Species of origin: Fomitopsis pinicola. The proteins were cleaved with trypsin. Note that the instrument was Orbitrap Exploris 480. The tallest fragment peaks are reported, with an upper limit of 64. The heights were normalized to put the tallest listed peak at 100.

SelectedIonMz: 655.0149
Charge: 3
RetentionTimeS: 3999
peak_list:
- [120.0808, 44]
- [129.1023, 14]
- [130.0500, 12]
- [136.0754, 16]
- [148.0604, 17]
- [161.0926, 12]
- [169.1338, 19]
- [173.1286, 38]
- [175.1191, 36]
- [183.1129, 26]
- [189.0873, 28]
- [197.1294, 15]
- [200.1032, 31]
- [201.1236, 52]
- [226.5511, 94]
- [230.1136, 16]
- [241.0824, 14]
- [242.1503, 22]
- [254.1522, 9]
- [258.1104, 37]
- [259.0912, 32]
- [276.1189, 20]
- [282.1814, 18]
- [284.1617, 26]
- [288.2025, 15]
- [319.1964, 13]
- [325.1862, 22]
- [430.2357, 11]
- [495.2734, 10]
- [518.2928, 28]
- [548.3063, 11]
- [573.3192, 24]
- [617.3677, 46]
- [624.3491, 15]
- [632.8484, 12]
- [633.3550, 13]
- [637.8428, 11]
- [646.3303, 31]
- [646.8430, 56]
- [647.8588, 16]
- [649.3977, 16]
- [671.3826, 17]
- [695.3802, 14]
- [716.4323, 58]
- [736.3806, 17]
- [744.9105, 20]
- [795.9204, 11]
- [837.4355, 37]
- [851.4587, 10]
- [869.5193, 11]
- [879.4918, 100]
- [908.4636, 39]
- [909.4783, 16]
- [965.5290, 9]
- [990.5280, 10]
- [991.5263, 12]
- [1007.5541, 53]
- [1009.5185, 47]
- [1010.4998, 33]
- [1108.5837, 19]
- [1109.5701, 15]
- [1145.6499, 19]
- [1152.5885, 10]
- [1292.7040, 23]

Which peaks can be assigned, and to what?
148.0604: y1, 276.1189: y2, 671.3826: b6, 869.5193: b8, 573.3192: b10^2, 1292.7040: b11, 695.3802: b12^2, 744.9105: b13^2, 130.0500: y1-18, 258.1104: y2-18, 259.0912: y2-17, 637.8428: b11-18^2, 325.1862: PVQ internal, 120.0808: imm(F)

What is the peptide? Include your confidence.
RLTGKDVVFEFPVQAQE
Reliability: 99%

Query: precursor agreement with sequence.
The error is +0.9 ppm relative to the theoretical m/z of 655.0143.

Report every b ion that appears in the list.
b6, b8, b10, b11, b12 and b13.